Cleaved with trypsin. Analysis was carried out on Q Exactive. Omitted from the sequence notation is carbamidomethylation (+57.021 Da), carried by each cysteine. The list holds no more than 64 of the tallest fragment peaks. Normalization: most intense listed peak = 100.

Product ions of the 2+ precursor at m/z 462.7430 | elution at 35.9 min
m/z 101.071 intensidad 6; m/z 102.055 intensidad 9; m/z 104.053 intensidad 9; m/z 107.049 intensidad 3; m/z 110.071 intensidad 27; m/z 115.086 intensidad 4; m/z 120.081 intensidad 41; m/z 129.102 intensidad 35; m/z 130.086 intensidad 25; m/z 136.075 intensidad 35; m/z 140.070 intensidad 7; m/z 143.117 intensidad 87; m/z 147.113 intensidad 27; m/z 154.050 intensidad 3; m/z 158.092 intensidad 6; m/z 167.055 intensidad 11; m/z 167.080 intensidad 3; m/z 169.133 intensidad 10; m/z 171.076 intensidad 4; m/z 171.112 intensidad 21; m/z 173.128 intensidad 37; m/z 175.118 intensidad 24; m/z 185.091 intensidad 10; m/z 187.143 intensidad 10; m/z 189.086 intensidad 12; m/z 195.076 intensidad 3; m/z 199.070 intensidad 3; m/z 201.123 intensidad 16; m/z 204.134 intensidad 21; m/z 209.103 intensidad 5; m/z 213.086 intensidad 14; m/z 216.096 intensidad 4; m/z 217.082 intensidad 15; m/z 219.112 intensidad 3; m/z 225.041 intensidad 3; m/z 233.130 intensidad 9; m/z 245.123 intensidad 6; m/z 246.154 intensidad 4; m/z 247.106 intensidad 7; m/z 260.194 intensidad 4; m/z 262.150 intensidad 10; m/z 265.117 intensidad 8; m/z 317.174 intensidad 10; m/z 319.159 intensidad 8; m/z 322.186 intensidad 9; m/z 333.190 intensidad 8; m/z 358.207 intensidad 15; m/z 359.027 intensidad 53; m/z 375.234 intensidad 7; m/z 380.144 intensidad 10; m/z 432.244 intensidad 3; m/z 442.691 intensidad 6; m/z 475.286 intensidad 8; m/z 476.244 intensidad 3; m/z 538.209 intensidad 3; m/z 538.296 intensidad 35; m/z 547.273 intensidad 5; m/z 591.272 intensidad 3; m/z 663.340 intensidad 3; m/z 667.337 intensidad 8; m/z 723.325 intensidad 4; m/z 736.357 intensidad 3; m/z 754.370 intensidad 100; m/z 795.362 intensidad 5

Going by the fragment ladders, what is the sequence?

Precursor m/z 462.7430, charge 2+, neutral mass 923.471 Da.

Starting from water plus a proton (19.018), the y series reads from the C-terminus:
y1 175.118: +156.100 = R
y2 262.150: +87.032 = S
y3 375.234: +113.084 = L/I
y4 538.296: +163.062 = Y
y5 667.337: +129.041 = E
y6 754.370: +87.033 = S
MH+ - last y ion: 170.11 = perhaps A + V, or G + L/I (order unknown)

Partial sequence: [170.11 Da]SEYLSR. L stands for leucine or isoleucine, which have the same mass.

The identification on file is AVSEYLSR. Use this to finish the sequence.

The gap of 170.11 is AV, calculated 170.106.
Calculated mass 923.471 Da; observed 923.471 Da.

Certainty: confident
Fragment assignments:
m/z 754.37: y6
m/z 143.12: a2
m/z 136.08: imm. Y
m/z 538.30: y4
m/z 175.12: y1
m/z 171.11: b2
m/z 358.21: y3-NH3
m/z 262.15: y2
m/z 380.14: int. SEY
m/z 102.06: imm. E
m/z 667.34: y5
m/z 375.23: y3
m/z 245.12: y2-NH3
m/z 158.09: y1-NH3
m/z 736.36: y6-H2O